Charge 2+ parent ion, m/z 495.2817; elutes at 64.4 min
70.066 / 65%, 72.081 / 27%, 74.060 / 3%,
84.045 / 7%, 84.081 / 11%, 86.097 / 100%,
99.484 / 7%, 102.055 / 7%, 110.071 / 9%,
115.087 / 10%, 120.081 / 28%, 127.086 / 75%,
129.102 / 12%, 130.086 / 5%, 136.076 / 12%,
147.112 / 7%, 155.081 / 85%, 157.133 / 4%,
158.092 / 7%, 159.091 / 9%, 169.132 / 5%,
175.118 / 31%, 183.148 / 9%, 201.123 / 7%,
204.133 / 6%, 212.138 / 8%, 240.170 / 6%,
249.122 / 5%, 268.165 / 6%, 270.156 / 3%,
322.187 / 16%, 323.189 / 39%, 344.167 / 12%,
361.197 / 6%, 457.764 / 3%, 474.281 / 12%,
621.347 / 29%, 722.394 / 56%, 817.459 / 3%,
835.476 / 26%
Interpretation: GPLTFLWR (0.99)
Modified residues: none
Chemical formula: C49H72N12O10
Theoretical neutral mass: 988.5494 Da
Precursor error: -0.6 ppm
Explained intensity: 73%
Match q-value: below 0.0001
Protein's organism: Phaeodactylum tricornutum
Precursor neutral mass: 988.549 Da
Order not fixed by the main ion series: G1-P2
Fragment assignments: L/I immonium 86.097 | b2 155.081 | a2 127.086 | P immonium 70.066 | y5 722.394 | y1 175.118 | y4 621.347 | F immonium 120.081 | y6 835.476 | y3 474.281 | y2-NH3 344.167 | W immonium 159.091 | y1-NH3 158.092 | b3 268.165 | a3 240.170 | y2 361.197 | internal TF 249.122 | T immonium 74.060 | y7-H2O++ 457.764

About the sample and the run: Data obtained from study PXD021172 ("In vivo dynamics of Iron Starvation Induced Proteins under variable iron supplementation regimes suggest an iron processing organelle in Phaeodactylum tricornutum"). Organism of origin: Phaeodactylum tricornutum. The protease here was trypsin. The measurements were made on Q Exactive Plus.